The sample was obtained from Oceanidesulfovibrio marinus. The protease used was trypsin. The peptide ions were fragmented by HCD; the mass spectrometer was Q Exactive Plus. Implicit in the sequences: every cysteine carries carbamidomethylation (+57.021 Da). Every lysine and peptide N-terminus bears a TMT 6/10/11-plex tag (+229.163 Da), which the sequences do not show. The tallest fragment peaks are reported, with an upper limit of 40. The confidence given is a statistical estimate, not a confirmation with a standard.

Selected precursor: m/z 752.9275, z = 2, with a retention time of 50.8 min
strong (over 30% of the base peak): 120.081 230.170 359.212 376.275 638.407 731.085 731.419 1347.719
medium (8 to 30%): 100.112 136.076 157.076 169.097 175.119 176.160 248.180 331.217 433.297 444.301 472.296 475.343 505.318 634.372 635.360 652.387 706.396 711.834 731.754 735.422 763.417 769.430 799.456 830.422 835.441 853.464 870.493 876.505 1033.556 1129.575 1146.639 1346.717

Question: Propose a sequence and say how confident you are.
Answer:
#1 EIYAFFEK	secure, 99%

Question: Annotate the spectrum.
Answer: y1 = 376.275 | cleaved tag = 230.170 | b1 = 359.212 | imm. F = 120.081 | b2 = 472.296 | b3 = 635.360 | b4 = 706.396 | y6 = 1033.556 | imm. Y = 136.076 | y4 = 799.456 | b5 = 853.464 | y5 = 870.493 | y7 = 1146.639 | y2 = 505.318 | a1 = 331.217 | y3 = 652.387 | y3-H2O = 634.372 | b7 = 1129.575 | a2 = 444.301

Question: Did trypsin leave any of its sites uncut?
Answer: Zero missed sites.

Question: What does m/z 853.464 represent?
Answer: m/z 853.464 represents b5, namely the first 5 residues (EIYAF), charge 1+.

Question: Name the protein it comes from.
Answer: Hydroxylamine reductase (priS, A0ABX6NGL5), residues 172 to 179 (not unique: other genes encoding it, 1).